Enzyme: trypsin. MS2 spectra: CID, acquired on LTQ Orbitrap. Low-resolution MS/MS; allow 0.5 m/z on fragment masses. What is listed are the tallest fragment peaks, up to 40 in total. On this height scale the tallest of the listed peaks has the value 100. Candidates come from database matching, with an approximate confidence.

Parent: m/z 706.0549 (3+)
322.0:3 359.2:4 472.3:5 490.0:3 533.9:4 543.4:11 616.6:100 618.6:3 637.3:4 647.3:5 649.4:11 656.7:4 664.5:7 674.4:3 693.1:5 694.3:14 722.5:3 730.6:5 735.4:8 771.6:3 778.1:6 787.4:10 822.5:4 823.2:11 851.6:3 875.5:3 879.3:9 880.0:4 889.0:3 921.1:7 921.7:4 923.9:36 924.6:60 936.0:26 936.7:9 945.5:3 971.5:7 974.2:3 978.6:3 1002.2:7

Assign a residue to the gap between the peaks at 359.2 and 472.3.
The spacing comes out at 113.1. That corresponds to leucine or isoleucine (L/I), residue mass 113.1.

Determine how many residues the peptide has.
Residues: 20.

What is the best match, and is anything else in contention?
(pyro)-QPEPVIPVKDATSDLAIIAR [90%]

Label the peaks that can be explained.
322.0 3 ?
359.2 4 y3
472.3 5 y4
490.0 3 ?
533.9 4 ?
543.4 11 y5
616.6 100 ?
618.6 3 ?
637.3 4 y12^2
647.3 5 b6
649.4 11 ?
656.7 4 ?
664.5 7 ?
674.4 3 ?
693.1 5 ?
694.3 14 ?
722.5 3 ?
730.6 5 ?
735.4 8 y14^2
771.6 3 y7
778.1 6 ?
787.4 10 b15^2
822.5 4 ?
823.2 11 b16^2
851.6 3 ?
875.5 3 ?
879.3 9 b17^2
880.0 4 ?
889.0 3 ?
921.1 7 ?
921.7 4 ?
923.9 36 ?
924.6 60 ?
936.0 26 b18^2
936.7 9 ?
945.5 3 ?
971.5 7 ?
974.2 3 ?
978.6 3 ?
1002.2 7 ?

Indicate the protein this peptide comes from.
Pre-mRNA-splicing factor ATP-dependent RNA helicase PRP16 (Dhx38, Q80X98), residues 427 to 446 (other genes whose proteins hold it: 1).

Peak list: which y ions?
y3, y4, y5, y7, y12 and y14.

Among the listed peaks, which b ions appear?
b6, b15, b16, b17 and b18.

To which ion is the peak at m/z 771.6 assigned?
The ion observed at m/z 771.6 is y7. It represents the last 7 residues (DLAIIAR), charge 1+.